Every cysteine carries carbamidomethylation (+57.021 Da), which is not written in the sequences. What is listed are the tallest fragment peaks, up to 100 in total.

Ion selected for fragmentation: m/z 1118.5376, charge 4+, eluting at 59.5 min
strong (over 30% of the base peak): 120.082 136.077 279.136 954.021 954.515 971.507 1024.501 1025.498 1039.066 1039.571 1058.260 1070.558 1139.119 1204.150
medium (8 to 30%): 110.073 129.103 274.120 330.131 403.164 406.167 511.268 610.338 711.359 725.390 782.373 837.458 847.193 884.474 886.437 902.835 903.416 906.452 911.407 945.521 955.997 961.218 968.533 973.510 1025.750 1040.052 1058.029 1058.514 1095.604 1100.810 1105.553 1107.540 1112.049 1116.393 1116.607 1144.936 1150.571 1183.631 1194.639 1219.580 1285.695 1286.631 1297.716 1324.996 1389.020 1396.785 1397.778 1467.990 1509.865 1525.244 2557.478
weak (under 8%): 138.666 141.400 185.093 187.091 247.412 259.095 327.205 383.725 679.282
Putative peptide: (ac)-SWEMFEEMITTAEEFYQSLGIPYHIVNIVSGSLNHAASK (60%); or something else (40%)
Observed mass: 4470.121 Da
Peak annotations: 110.073 Imm-H, 120.082 Imm-F, 129.103 y1-H2O, 136.077 Imm-Y, 327.205 int IVN, 330.131 int AEE, 511.268 int IPYH, 610.338 int PYHIV, 884.474 y9, 954.021 y18^2+, 954.515 y18^2+ 13C, 971.507 y10, 1039.066 y20^2+, 1039.571 y20^2+ 13C, 1070.558 y11, 1095.604 y21^2+, 1139.119 y22^2+, 1183.631 y12, 1194.639 y23-NH3^2+, 1509.865 y15

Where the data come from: Sample species: Homo sapiens. The protease used was trypsin. Note that fragmentation was by HCD.